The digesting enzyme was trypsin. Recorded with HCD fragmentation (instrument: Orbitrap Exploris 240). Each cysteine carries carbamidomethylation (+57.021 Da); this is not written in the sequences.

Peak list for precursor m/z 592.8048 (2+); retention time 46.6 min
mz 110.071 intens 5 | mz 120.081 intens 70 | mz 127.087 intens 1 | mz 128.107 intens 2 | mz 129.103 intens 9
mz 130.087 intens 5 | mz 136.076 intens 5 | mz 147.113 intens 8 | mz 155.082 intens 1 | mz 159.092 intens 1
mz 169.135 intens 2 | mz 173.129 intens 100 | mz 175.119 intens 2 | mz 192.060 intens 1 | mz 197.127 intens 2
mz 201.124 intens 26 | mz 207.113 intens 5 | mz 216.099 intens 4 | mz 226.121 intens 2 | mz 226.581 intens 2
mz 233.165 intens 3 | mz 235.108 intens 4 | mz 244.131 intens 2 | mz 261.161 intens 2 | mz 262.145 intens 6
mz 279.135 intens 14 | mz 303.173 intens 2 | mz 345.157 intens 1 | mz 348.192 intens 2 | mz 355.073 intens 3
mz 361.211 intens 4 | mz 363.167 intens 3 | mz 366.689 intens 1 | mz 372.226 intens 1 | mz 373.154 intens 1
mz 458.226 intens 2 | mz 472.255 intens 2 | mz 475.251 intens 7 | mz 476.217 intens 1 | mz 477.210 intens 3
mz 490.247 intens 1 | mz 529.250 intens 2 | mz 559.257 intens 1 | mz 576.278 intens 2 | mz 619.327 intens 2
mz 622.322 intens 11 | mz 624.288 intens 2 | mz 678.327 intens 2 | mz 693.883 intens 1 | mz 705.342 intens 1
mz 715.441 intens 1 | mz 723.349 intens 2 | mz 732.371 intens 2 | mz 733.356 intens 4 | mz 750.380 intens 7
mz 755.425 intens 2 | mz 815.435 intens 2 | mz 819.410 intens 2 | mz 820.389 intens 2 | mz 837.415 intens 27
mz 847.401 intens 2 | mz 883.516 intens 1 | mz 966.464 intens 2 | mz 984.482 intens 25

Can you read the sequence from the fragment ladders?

Precursor at m/z 592.8048 and 2+, hence neutral mass 1183.595 Da.

From the C-terminus, the y series, with water plus one proton (19.018) as its origin:
y1 147.113: +128.095 = K
y3 361.211: +214.098 = perhaps D + V (order unknown)
y4 475.251: +114.040 = N
y5 622.322: +147.071 = F
y6 750.380: +128.058 = Q
y7 837.415: +87.035 = S
y8 984.482: +147.067 = F
Final y -> MH+: 200.12 = perhaps L/I + S, or T + V (order unknown)

b series read N-terminus first; origin at a proton (1.007):
b2 201.124: +200.117 = perhaps L/I + S, or T + V (order unknown)
b3 348.192: +147.068 = F

That gives (200.117 Da)FSQFN(214.098 Da)K; these steps do not settle the rest.

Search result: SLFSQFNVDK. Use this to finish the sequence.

- SL: calculated 200.116, observed 200.117
- VD: calculated 214.095, observed 214.098
Peptide mass: 1183.587 Da (calculated).

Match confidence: 0.99
Peaks accounted for: Imm-F (120.081), y1-H2O (129.103), y1-NH3 (130.087), y1 (147.113), a2 (173.129), b2 (201.124), internal FS-CO (207.113), internal SQ (216.099), internal LF-CO (233.165), internal FS (235.108), y2-H2O (244.131), internal LF (261.161), internal FSQ-H2O (345.157), b3 (348.192), y3 (361.211), internal FSQ (363.167), y6-H2O++ (366.689), y4-NH3 (458.226), y4 (475.251), internal FNVD (476.217), internal SQFN (477.210), y5 (622.322), y6-H2O (732.371), y6-NH3 (733.356), y6 (750.380), y7-H2O (819.410), y7-NH3 (820.389), y7 (837.415), y8-H2O (966.464), y8 (984.482)